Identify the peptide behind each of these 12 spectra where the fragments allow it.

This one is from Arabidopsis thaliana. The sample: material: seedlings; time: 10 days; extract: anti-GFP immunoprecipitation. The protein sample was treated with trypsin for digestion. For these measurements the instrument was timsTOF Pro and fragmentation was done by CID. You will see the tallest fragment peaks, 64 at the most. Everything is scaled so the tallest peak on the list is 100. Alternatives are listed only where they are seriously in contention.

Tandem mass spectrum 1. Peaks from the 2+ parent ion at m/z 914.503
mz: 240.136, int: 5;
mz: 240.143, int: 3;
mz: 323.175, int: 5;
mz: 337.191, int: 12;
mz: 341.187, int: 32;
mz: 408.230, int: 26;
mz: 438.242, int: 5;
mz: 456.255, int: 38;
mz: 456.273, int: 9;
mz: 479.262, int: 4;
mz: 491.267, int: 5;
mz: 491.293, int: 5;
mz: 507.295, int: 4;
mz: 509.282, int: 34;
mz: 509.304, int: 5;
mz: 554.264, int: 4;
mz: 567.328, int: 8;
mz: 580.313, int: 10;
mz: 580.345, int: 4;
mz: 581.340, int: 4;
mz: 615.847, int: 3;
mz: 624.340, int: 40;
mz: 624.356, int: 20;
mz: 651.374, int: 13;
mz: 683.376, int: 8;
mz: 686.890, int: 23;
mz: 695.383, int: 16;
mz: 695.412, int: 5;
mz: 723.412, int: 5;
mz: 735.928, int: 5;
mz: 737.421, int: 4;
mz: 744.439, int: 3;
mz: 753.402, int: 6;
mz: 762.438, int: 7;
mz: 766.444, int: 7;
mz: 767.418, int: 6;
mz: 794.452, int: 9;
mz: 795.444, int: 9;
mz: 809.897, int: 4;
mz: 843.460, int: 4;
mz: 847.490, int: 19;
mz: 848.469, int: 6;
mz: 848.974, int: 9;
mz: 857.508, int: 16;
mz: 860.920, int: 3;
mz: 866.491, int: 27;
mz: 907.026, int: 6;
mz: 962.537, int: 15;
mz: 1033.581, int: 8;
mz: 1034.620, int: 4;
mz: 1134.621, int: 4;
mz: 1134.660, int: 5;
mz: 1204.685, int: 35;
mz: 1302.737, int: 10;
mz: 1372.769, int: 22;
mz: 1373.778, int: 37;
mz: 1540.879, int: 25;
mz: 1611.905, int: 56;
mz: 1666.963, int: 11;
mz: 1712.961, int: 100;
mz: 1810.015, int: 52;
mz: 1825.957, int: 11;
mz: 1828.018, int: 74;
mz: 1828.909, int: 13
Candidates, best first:
1. LAKGPGGDVAPVAAPAPAATP 90%
Explained intensity: 72%
Annotation: 456.26 = y5, 624.34 = y7, 695.38 = y8, 962.54 = y11, 1033.58 = y12, 581.34 = b7, 795.44 = b9, 866.49 = b10, 567.33 = b13 2+, 1204.69 = b14, 651.37 = b15 2+, 1372.77 = b16, 686.89 = b16 2+, 1540.88 = b18, 1611.91 = b19, 1712.96 = b20, 341.19 = y4-H2O, 438.24 = y5-H2O, 509.28 = y6-H2O, 847.49 = y10-H2O, 848.97 = y20-H2O 2+, 507.30 = b6-NH3, 848.47 = b10-H2O, 762.44 = b18-NH3 2+, 1828.02 = p, 240.14 = int AAP, 337.19 = int APAP, 408.23 = int PAPAA, 1373.78 = b16 isotope

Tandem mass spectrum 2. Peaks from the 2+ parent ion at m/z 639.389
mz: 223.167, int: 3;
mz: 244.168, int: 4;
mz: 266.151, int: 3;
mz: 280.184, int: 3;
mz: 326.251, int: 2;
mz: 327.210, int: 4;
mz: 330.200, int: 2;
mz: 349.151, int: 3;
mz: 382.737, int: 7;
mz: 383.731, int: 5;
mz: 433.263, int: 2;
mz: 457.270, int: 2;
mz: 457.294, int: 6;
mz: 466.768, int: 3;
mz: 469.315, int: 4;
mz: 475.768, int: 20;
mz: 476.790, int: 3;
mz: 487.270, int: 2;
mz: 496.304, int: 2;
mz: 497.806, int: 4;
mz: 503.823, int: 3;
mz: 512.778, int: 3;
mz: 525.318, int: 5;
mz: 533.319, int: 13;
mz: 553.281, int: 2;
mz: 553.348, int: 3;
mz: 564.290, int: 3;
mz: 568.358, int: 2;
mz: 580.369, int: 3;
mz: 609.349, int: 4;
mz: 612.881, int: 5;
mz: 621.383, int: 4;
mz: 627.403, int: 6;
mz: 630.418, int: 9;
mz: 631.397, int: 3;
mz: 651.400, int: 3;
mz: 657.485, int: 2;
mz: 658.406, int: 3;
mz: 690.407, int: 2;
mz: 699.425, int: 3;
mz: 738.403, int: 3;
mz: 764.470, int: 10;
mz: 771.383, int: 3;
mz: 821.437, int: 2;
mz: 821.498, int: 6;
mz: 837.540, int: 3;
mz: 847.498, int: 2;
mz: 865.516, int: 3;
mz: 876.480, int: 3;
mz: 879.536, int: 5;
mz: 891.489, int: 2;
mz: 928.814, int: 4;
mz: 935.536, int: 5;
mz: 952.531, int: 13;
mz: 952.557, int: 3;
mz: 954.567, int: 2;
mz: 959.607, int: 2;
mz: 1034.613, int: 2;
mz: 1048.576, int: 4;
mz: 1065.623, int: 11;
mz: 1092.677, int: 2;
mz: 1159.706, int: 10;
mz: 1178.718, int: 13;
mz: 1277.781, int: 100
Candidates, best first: unknown

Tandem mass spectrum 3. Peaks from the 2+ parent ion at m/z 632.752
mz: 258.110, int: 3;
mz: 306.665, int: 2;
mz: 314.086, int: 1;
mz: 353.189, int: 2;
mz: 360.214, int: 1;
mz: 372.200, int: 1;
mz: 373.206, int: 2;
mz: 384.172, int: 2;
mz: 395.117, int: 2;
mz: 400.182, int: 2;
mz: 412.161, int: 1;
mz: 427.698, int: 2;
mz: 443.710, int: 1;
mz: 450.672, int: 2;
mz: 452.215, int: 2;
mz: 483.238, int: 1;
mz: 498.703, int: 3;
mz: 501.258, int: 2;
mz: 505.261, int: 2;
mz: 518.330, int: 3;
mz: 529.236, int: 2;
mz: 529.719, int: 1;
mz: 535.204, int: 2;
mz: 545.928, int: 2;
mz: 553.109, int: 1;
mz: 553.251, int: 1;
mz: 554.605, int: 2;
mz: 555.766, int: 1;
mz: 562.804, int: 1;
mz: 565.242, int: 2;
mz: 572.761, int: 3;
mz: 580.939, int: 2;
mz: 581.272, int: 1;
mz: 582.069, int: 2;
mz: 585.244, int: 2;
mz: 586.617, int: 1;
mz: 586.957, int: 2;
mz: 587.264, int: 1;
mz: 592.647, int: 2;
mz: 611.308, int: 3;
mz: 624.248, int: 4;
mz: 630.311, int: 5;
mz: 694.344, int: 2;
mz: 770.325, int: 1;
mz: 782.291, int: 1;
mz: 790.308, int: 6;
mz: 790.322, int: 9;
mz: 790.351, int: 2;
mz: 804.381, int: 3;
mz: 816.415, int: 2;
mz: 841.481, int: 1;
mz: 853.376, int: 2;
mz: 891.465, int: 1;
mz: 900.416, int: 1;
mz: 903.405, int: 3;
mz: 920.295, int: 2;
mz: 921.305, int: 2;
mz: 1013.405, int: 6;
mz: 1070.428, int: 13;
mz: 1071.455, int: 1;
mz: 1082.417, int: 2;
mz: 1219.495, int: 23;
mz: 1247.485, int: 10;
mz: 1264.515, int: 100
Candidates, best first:
1. H(+57.02)GC(+57.02)C(+57.02)TSC(+57.02)AVR 20%
2. (+57.02)-HGC(+57.02)C(+57.02)TSC(+57.02)AVR 15%
3. something else 65%
The site of the modification is ambiguous.
Annotation (best match): 505.26 = y4, 853.38 = y7, 1013.41 = y8, 1070.43 = y9, 920.30 = b7, 624.25 = p-NH3 2+, 1264.52 = p

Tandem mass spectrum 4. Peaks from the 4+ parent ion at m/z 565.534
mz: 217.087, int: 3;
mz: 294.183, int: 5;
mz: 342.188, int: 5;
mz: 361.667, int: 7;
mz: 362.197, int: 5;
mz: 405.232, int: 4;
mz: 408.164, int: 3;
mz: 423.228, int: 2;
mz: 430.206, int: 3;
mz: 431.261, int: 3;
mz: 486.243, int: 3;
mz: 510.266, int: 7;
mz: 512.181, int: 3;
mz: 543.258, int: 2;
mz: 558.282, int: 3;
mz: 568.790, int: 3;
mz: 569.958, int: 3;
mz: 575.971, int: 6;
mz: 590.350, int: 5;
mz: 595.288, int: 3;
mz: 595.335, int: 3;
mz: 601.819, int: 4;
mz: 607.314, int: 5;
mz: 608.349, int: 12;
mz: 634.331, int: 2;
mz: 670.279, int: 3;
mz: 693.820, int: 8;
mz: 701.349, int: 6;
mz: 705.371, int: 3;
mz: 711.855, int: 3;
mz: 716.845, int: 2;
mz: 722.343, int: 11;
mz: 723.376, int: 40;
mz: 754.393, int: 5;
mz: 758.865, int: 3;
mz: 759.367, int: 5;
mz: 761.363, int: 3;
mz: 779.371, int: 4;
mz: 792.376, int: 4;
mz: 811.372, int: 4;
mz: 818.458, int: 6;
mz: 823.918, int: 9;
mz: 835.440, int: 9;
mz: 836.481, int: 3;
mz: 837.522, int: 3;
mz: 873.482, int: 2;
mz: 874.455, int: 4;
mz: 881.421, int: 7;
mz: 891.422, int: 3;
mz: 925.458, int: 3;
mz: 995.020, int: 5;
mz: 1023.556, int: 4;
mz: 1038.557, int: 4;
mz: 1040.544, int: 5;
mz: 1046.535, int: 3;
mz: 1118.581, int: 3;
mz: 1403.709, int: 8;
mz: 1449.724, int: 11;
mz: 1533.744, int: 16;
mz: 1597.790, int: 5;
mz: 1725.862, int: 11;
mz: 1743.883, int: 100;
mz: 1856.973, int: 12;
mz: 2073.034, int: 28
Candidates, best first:
1. SVSELPIMHQDWLN(+0.98)GKEFK 99%
Explained intensity: 59%
Annotation: 294.18 = y2, 423.23 = y3, 608.35 = y5, 723.38 = y6, 362.20 = y6 2+, 1533.74 = y12, 823.92 = y13 2+, 1743.88 = y14, 1856.97 = y15, 2073.03 = y17, 705.37 = y6-H2O, 818.46 = y7-H2O, 758.87 = y12-NH3 2+, 1725.86 = y14-H2O, 217.09 = int SE, 342.19 = int PIM, 607.31 = int PIMHQ, 722.34 = int PIMHQD, 759.37 = y12-NH3 2+ isotope

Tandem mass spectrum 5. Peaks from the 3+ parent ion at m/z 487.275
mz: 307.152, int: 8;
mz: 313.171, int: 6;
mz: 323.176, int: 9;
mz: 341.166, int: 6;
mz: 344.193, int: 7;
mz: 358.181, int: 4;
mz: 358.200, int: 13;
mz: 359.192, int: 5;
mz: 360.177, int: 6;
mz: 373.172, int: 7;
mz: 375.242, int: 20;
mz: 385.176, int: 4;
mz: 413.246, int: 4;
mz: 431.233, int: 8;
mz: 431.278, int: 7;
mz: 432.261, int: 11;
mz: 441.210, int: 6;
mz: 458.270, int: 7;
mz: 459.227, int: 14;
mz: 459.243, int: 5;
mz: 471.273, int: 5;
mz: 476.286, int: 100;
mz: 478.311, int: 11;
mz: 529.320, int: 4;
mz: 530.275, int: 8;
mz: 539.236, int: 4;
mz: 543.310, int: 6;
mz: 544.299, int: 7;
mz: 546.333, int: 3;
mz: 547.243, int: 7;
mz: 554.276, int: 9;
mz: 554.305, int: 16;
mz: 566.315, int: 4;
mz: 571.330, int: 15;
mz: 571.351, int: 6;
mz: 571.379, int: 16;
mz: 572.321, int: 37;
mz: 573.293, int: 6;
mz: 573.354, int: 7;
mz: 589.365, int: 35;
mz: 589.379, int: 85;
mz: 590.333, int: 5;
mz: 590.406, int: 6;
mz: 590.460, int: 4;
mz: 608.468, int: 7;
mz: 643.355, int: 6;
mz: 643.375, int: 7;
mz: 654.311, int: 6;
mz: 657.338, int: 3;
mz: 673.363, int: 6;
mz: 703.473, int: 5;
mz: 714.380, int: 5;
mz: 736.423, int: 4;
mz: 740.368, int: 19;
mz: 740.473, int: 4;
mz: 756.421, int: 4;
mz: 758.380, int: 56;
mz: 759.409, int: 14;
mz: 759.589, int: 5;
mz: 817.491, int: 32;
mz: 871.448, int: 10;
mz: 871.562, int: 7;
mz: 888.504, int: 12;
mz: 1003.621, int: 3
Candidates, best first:
1. (+57.02)-GKDTIADIITSIR 40%
2. GK(+57.02)DTIADIITSIR 25%
3. GKD(+57.02)TIADIITSIR 10%
4. something else 25%
The site of the modification is ambiguous.
Annotation (best match): 375.24 = y3, 476.29 = y4, 589.37 = y5, 817.49 = y7, 888.50 = y8, 358.18 = b3, 459.23 = b4, 758.38 = b7, 871.45 = b8, 643.36 = b12 2+, 458.27 = y4-H2O, 571.35 = y5-H2O, 543.31 = y10-NH3 2+, 441.21 = b4-H2O, 554.31 = b5-H2O, 313.17 = b6-H2O 2+, 740.37 = b7-H2O, 413.25 = int IADI

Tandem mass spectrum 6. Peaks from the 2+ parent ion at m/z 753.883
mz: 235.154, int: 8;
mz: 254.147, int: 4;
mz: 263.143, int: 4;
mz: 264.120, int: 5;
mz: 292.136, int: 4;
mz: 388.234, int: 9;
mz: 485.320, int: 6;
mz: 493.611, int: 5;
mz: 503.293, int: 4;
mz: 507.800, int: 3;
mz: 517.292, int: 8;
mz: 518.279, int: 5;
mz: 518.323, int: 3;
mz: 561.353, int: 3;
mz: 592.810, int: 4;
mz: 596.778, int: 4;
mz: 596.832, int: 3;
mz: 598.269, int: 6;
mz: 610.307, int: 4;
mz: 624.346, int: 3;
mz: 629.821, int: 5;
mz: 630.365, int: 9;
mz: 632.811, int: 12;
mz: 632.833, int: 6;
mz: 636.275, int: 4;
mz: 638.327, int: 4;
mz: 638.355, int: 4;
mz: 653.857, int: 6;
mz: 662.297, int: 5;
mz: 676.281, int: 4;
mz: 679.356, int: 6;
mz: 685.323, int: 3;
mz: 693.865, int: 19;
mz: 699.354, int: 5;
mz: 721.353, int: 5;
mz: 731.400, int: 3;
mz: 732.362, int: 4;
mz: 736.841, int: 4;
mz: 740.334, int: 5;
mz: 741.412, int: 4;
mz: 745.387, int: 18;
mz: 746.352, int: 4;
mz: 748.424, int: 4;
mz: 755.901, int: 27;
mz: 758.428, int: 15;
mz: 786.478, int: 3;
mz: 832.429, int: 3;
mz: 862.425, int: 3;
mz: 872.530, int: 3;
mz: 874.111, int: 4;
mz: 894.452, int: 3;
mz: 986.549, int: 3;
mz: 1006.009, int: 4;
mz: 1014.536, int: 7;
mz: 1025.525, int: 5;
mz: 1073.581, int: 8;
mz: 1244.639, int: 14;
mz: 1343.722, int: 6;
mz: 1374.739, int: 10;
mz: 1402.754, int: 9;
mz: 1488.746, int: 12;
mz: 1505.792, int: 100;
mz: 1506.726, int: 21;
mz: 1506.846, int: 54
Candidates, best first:
1. YVGNSDLQLERVN 90%
Explained intensity: 21%
Annotation: 388.23 = y3, 630.37 = y5, 758.43 = y6, 986.55 = y8, 1073.58 = y9, 1244.64 = y11, 1343.72 = y12, 263.14 = b2, 636.28 = b6, 638.33 = b11 2+, 1374.74 = b12, 741.41 = y6-NH3, 629.82 = b11-NH3 2+, 679.36 = b12-NH3 2+, 745.39 = p-NH3 2+

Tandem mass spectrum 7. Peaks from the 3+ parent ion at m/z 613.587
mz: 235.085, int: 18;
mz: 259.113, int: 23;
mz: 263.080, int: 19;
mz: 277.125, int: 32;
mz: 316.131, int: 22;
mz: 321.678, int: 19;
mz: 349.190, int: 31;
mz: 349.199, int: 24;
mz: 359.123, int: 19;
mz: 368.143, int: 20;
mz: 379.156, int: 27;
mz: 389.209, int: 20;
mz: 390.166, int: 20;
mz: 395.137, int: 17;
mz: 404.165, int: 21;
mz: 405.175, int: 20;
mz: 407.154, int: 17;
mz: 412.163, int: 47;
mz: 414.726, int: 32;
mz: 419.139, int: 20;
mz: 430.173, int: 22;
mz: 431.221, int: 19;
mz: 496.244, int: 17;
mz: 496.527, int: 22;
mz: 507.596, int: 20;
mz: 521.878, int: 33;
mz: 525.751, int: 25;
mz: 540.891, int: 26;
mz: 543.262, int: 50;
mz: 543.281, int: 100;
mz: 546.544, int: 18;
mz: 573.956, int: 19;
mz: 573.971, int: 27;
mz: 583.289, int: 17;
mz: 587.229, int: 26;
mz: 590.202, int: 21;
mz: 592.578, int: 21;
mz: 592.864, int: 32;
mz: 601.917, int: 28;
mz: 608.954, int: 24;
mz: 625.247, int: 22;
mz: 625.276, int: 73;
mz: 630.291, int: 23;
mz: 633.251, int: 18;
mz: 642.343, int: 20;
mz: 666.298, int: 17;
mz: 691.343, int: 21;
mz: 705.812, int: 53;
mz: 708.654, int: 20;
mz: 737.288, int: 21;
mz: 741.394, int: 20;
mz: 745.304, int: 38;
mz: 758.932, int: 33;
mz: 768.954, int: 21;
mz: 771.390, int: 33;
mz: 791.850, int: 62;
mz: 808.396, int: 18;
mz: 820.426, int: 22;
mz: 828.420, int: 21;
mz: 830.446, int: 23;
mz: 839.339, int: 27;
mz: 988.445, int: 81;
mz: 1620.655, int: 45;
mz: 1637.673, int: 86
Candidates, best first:
1. (+57.02)-GSGGNC(+57.02)FNC(+57.02)GEVGHMAK 70%
2. something else 30%
Annotation: 349.19 = y3, 543.26 = y5, 642.34 = y6, 321.68 = y6 2+, 771.39 = y7, 828.42 = y8, 988.45 = y9, 625.28 = y11 2+, 1637.67 = y15, 316.13 = b4, 430.17 = b5, 590.20 = b6, 1620.66 = y15-NH3, 412.16 = b5-H2O

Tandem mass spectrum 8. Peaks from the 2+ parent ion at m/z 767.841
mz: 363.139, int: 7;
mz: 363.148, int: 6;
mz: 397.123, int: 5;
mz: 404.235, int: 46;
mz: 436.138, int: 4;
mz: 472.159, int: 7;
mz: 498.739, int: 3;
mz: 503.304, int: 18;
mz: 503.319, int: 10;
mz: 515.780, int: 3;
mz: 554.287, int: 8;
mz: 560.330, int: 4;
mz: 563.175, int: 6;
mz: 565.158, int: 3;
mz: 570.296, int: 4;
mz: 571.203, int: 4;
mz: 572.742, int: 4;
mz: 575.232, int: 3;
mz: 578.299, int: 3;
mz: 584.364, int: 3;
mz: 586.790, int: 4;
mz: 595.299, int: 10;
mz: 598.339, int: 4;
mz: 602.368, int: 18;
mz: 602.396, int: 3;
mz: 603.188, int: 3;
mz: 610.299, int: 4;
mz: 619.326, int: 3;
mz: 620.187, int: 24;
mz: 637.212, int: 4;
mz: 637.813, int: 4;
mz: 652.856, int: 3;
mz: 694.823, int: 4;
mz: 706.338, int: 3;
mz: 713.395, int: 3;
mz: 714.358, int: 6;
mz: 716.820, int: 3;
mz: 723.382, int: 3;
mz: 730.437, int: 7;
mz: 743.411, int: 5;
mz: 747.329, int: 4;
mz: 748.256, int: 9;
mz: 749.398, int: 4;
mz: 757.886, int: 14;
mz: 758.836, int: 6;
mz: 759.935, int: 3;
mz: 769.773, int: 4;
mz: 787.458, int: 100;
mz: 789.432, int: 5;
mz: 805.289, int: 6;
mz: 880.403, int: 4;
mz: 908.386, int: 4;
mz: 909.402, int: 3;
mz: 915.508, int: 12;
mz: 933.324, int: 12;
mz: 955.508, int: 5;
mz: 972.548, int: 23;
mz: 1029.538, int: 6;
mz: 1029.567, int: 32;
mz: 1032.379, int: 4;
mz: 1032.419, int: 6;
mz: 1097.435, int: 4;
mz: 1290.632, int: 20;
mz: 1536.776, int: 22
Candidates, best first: unidentified

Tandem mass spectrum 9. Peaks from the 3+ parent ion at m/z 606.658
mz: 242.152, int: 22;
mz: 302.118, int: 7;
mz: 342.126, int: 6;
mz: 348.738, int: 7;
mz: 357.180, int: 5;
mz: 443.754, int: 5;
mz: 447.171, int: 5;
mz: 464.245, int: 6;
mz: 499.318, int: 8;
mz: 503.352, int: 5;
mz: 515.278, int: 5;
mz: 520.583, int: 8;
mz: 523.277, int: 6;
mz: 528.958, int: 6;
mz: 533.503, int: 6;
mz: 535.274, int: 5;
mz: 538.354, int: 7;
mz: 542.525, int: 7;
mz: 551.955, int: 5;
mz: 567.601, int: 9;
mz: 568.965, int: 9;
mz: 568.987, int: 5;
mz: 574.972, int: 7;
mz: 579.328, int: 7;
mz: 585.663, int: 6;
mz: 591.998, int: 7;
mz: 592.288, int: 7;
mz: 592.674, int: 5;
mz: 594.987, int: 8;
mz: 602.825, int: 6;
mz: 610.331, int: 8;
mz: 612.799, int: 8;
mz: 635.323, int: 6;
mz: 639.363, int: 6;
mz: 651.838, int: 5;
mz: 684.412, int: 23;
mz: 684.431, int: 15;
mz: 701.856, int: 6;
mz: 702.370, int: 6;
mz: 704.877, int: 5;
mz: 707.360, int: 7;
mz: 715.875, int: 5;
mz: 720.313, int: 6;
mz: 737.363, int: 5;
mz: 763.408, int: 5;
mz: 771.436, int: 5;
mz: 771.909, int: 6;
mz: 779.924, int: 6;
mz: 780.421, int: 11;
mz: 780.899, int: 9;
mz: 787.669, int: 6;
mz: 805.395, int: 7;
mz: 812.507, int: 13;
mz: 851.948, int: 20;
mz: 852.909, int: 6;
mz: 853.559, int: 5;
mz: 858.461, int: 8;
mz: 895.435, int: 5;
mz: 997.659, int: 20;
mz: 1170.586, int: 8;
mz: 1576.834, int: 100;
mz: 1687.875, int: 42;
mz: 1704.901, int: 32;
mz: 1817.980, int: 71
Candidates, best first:
1. IQDWYDK(+57.02)KGPAAIQK 40%
2. something else 60%
Annotation: 684.41 = y7, 812.51 = y8, 499.32 = y9 2+, 1576.83 = y13, 1704.90 = y14, 568.97 = y14 3+, 242.15 = b2, 357.18 = b3, 715.88 = b12 2+, 779.92 = y13-H2O 2+, 1687.88 = y14-NH3, 707.36 = b12-NH3 2+, 763.41 = b13-H2O 2+, 1817.98 = p, 780.42 = y13-H2O 2+ isotope

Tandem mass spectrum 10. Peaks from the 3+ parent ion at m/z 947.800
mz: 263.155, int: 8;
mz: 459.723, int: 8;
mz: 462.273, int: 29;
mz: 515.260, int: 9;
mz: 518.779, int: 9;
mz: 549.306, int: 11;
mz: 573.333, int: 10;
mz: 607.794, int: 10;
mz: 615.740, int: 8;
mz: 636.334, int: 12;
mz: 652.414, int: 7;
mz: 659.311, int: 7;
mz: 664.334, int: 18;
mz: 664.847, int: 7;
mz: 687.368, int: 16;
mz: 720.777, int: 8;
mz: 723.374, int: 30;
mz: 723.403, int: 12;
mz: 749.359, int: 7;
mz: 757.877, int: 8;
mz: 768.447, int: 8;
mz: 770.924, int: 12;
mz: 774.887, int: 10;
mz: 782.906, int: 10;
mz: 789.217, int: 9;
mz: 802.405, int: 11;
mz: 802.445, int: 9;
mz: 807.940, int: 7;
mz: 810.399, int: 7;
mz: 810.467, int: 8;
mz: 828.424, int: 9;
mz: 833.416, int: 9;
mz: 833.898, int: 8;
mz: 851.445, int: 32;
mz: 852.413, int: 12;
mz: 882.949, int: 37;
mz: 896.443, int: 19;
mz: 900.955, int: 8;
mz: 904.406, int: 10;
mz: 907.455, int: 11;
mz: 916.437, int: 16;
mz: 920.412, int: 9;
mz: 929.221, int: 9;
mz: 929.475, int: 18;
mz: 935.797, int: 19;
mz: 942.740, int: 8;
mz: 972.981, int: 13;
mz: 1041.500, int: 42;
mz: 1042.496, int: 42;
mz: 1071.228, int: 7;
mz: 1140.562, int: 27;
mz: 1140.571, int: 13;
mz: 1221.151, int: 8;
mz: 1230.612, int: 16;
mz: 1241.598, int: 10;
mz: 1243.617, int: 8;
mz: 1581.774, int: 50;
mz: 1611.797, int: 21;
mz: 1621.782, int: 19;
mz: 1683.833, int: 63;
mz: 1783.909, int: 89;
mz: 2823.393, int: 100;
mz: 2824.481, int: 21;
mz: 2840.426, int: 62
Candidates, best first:
1. RITAMNN(+0.98)NISNPTTATVGSSSSSSISSR 85%
2. RITAMNNN(+0.98)ISNPTTATVGSSSSSSISSR 10%
The site of the modification is ambiguous.
Explained intensity: 46%
Annotation (best match): 462.27 = y4, 549.31 = y5, 636.33 = y6, 723.37 = y7, 810.40 = y8, 1041.50 = y11, 1140.56 = y12, 1241.60 = y13, 757.88 = y16 2+, 1611.80 = y17, 573.33 = b5, 687.37 = b6, 802.41 = b7, 916.44 = b8, 515.26 = b9 2+, 1230.61 = b11, 664.33 = b12 2+, 900.96 = b17 2+, 929.48 = b18 2+, 972.98 = b19 2+, 749.36 = y16-NH3 2+, 1683.83 = b16-H2O, 1783.91 = b17-NH3, 1042.50 = y11 isotope

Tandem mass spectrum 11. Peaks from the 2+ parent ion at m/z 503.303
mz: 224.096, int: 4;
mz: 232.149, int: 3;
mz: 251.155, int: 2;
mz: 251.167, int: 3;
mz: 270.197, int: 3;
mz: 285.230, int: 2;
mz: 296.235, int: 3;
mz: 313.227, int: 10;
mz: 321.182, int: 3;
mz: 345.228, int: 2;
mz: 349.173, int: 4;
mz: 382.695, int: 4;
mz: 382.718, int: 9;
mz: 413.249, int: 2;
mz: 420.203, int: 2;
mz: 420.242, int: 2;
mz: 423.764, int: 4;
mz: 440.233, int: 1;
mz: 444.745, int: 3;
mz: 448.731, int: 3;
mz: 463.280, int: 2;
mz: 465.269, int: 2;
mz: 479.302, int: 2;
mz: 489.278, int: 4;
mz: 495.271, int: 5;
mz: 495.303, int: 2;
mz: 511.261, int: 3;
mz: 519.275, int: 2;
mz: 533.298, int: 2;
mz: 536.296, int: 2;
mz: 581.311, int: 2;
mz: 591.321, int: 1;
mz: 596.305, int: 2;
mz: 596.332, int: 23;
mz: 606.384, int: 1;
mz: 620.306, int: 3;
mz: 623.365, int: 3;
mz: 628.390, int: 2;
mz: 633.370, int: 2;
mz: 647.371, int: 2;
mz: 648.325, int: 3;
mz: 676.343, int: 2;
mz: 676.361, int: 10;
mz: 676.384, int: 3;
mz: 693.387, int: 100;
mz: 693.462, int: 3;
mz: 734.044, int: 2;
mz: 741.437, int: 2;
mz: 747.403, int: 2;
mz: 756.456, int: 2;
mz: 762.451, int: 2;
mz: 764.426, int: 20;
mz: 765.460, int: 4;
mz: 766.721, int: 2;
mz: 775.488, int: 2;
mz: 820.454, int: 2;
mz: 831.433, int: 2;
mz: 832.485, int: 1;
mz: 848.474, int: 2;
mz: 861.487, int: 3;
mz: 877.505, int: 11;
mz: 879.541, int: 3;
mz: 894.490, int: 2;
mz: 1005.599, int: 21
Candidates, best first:
1. KLAPGGHLGR 99%
Explained intensity: 57%
Annotation: 345.23 = y3, 596.33 = y6, 693.39 = y7, 764.43 = y8, 382.72 = y8 2+, 877.51 = y9, 313.23 = b3, 676.36 = y7-NH3, 747.40 = y8-NH3, 756.46 = b8-H2O, 285.23 = a3, 251.16 = int HL, 519.28 = int PGGHLG

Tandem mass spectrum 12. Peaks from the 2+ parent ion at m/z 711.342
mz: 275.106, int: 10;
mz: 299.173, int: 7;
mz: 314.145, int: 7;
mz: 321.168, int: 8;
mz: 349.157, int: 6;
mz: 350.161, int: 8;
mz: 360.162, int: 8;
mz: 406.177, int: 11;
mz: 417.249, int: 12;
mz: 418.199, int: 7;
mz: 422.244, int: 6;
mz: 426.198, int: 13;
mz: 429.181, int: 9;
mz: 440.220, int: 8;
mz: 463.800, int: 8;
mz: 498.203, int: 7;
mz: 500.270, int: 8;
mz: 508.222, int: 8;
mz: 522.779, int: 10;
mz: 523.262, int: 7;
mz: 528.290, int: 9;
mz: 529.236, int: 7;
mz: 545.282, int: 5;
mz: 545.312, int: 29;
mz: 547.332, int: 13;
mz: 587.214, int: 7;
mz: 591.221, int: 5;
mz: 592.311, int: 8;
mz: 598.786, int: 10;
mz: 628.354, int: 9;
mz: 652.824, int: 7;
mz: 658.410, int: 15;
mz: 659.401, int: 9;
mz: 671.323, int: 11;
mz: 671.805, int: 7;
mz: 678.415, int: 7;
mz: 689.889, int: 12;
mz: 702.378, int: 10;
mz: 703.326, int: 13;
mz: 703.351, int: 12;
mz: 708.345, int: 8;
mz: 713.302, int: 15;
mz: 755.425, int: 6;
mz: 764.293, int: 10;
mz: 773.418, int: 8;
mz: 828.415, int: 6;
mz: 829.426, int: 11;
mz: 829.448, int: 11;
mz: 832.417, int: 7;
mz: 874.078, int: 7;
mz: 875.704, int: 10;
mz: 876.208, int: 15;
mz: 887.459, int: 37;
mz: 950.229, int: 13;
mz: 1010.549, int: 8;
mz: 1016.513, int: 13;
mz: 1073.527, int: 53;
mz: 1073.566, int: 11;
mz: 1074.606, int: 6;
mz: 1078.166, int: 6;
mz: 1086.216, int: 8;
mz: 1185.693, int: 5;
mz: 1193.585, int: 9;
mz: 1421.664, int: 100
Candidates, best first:
1. (+57.02)-YQGENDLQLER 70%
2. something else 30%
Annotation: 417.25 = y3, 545.31 = y4, 773.42 = y6, 887.46 = y7, 1016.51 = y8, 1073.53 = y9, 349.16 = b2, 406.18 = b3, 764.29 = b6, 528.29 = y4-NH3, 755.43 = y6-H2O